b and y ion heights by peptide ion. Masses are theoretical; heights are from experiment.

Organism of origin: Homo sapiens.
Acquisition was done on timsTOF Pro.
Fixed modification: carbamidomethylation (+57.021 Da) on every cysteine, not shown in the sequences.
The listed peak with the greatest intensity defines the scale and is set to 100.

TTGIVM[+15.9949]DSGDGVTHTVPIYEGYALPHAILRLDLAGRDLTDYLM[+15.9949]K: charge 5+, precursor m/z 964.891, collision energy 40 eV
[
- peak 260.124 / 73 (b3)
- peak 373.208 / 68 (b4)
- peak 472.277 / 58 (b5)
- peak 570.296 / 34 (y4)
- peak 694.312 / 51 (b14^2)
- peak 744.835 / 73 (b15^2)
- peak 786.370 / 100 (y6)
- peak 794.370 / 69 (b16^2)
- peak 899.454 / 45 (y7)
- peak 993.419 / 52 (b10)
- peak 1149.509 / 32 (b12)
- peak 1164.131 / 32 (y20^2)
- peak 1220.673 / 54 (y21^2)
]

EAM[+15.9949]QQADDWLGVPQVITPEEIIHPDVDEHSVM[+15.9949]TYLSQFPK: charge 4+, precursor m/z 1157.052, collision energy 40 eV
[
- peak 604.240 / 100 (b5)
- peak 675.277 / 40 (b6)
- peak 1073.499 / 63 (y18^2)
- peak 1261.515 / 46 (b11)
]

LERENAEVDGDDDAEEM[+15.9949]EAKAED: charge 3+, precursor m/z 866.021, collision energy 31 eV
[
- peak 263.087 / 100 (y2)
- peak 334.124 / 47 (y3)
- peak 421.704 / 57 (b7^2)
- peak 462.219 / 65 (y4)
- peak 528.278 / 58 (b4)
- peak 528.751 / 66 (b9^2)
- peak 569.732 / 71 (y10^2)
- peak 614.776 / 93 (b11^2)
- peak 642.321 / 36 (b5)
- peak 662.299 / 50 (y6)
- peak 672.289 / 50 (b12^2)
- peak 809.335 / 40 (y7)
- peak 842.400 / 29 (b7)
- peak 894.364 / 59 (b16^2)
- peak 938.377 / 51 (y8)
- peak 941.469 / 39 (b8)
- peak 1067.921 / 42 (b19^2)
- peak 1167.487 / 62 (b21^2)
]

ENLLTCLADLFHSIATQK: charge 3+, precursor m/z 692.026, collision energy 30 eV
[
- peak 244.093 / 15 (b2)
- peak 324.190 / 15 (y6^2)
- peak 357.177 / 33 (b3)
- peak 447.256 / 57 (y4)
- peak 560.340 / 54 (y5)
- peak 571.309 / 31 (b5)
- peak 672.370 / 29 (y12^2)
- peak 784.431 / 40 (y7)
- peak 802.909 / 42 (y14^2)
- peak 844.423 / 45 (b7)
- peak 859.451 / 100 (y15^2)
- peak 915.993 / 4 (y16^2)
- peak 1159.611 / 41 (y10)
]

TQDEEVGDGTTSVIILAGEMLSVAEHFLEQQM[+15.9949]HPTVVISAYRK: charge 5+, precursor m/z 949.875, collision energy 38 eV
[
- peak 474.183 / 100 (b4)
- peak 603.226 / 30 (b5)
- peak 702.294 / 55 (b6)
- peak 836.499 / 39 (y7)
- peak 874.342 / 41 (b8)
- peak 1032.412 / 19 (b10)
- peak 1165.092 / 32 (y19^2)
- peak 1220.491 / 43 (b12)
- peak 1432.644 / 58 (b14)
]

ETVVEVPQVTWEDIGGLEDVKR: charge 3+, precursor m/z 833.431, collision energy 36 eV
[
- peak 231.098 / 9 (b2)
- peak 303.214 / 2 (y2)
- peak 323.680 / 4 (y5^2)
- peak 330.166 / 13 (b3)
- peak 380.222 / 5 (y6^2)
- peak 402.282 / 3 (y3)
- peak 408.732 / 4 (y7^2)
- peak 429.234 / 10 (b4)
- peak 437.243 / 4 (y8^2)
- peak 493.785 / 3 (y9^2)
- peak 517.309 / 8 (y4)
- peak 551.299 / 5 (y10^2)
- peak 558.277 / 17 (b5)
- peak 615.820 / 2 (y11^2)
- peak 646.352 / 3 (y5)
- peak 657.345 / 8 (b6)
- peak 708.859 / 3 (y12^2)
- peak 754.398 / 2 (b7)
- peak 759.383 / 2 (y13^2)
- peak 759.436 / 2 (y6)
- peak 808.918 / 5 (y14^2)
- peak 816.457 / 3 (y7)
- peak 872.947 / 3 (y15^2)
- peak 873.479 / 5 (y8)
- peak 882.457 / 2 (b8)
- peak 921.473 / 100 (y16^2)
- peak 971.007 / 17 (y17^2)
- peak 981.525 / 1 (b9)
- peak 986.563 / 3 (y9)
- peak 1035.529 / 7 (y18^2)
- peak 1082.573 / 1 (b10)
- peak 1085.063 / 11 (y19^2)
- peak 1101.590 / 6 (y10)
- peak 1134.597 / 3 (y20^2)
- peak 1185.121 / 2 (y21^2)
- peak 1230.632 / 4 (y11)
- peak 1416.712 / 1 (y12)
- peak 1517.759 / 1 (y13)
- peak 1616.828 / 2 (y14)
]